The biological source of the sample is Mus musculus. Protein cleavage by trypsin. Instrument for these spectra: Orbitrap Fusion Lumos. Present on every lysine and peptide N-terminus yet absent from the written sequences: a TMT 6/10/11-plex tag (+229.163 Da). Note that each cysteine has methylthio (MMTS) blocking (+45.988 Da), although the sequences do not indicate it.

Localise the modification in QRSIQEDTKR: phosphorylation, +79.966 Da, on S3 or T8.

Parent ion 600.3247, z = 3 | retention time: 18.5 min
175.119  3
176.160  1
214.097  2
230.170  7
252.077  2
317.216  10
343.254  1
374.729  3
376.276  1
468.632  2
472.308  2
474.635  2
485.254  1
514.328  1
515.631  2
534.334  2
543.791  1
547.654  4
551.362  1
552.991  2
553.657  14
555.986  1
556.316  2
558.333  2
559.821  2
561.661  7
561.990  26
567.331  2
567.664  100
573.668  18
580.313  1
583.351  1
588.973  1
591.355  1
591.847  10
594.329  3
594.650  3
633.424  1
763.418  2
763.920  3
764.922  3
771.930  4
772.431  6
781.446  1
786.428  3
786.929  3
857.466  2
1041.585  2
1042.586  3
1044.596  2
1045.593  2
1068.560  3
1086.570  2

The modified residue is S3: QRS(ph)IQEDTKR. The assignment to S3 agrees with y3++ at 317.216, y4++ at 374.729 and y7++ at 559.821, while the assignment to T8 does not.

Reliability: 99%
Peak identities: 175.119 -> y1, 230.170 -> cleaved tag, 317.216 -> y3++, 374.729 -> y4++, 514.328 -> b2, 559.821 -> y7++, 567.664 -> precursor-H3PO4+++, 583.351 -> b3-H3PO4, 594.650 -> precursor-NH3+++, 633.424 -> y3, 1068.560 -> b7-H3PO4